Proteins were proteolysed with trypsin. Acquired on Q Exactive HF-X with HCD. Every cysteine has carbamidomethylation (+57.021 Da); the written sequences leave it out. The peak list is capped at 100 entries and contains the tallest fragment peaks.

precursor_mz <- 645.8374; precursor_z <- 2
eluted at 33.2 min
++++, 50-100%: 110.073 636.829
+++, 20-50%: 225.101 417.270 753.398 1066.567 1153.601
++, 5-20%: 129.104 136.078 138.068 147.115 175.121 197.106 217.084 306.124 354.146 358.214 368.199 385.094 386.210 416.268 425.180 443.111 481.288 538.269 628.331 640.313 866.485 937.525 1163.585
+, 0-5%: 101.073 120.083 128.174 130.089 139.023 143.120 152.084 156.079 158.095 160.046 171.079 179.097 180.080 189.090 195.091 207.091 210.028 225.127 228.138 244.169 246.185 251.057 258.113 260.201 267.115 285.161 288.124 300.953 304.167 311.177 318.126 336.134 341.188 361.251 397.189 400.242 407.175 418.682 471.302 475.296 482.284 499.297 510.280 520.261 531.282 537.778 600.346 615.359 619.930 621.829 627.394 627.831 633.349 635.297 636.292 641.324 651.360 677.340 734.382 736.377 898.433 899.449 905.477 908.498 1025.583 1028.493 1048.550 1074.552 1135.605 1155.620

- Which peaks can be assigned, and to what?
  175.121 = y1 +R; 640.313 = y5; 753.398 = y6 +L; 866.485 = y7 +I; 937.525 = y8 +A; 1066.567 = y9 +E; 1153.601 = y10 +S; 225.101 = b2 +HS; 354.146 = b3 +E; 425.180 = b4 +A; 538.269 = b5 +I; 651.360 = b6 +L; 158.095 = y1-NH3; 736.377 = y6-NH3; 368.199 = y6-H2O^2; 1048.550 = y9-H2O; 207.091 = b2-H2O; 336.134 = b3-H2O; 407.175 = b4-H2O; 520.261 = b5-H2O; 633.349 = b6-H2O; 197.106 = a2; 397.189 = a4; 636.829 = precursor-H2O^2; 189.090 = int. SE-CO; 217.084 = int. SE; 288.124 = int. SEA; 110.073 = imm. H; 136.078 = imm. Y

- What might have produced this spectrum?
  HSEAILTNSYR
Estimated confidence: 99%